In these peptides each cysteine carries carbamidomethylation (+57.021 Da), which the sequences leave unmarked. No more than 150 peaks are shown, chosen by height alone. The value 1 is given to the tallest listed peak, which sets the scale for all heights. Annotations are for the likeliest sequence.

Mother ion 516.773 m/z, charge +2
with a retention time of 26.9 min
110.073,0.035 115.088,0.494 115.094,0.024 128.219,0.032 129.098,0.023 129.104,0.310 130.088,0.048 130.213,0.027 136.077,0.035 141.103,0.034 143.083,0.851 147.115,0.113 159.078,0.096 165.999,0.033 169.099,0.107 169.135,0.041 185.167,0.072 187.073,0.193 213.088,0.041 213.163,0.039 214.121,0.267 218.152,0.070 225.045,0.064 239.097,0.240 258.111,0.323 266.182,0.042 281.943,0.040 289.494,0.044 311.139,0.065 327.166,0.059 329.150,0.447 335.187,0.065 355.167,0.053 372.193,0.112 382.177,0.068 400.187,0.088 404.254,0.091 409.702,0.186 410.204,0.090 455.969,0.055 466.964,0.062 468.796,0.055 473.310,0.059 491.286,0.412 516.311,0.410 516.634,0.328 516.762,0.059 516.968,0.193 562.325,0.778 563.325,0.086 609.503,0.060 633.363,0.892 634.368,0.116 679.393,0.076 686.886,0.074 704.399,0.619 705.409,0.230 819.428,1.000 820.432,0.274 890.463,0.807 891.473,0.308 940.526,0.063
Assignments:
147.115  y1
218.152  y2
404.254  y4
491.286  y5
562.325  y6
633.363  y7
704.399  y8
819.428  y9
890.463  y10
143.083  b2
214.121  b3
329.150  b4
400.187  b5
129.104  y1-H2O
130.088  y1-NH3
311.139  b4-H2O
382.177  b5-H2O
115.088  a2
372.193  a5
159.078  internal AS
187.073  internal AD
258.111  internal AAD
563.325  y6 M+1
634.368  y7 M+1
820.432  y9 M+1
891.473  y10 M+1
Candidates:
  AAADAAASSVAK	0.99
Chemical formula: C42H73N13O17 | Calculated monoisotopic mass: 1031.5247 Da | Share of listed intensity explained: 74% | Cleavages seen: 9 of 11 | Neutral mass: 1031.531 Da | Stretches of unproven order: S9-V10

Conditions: This one is from Homo sapiens. Fragmentation technique: HCD.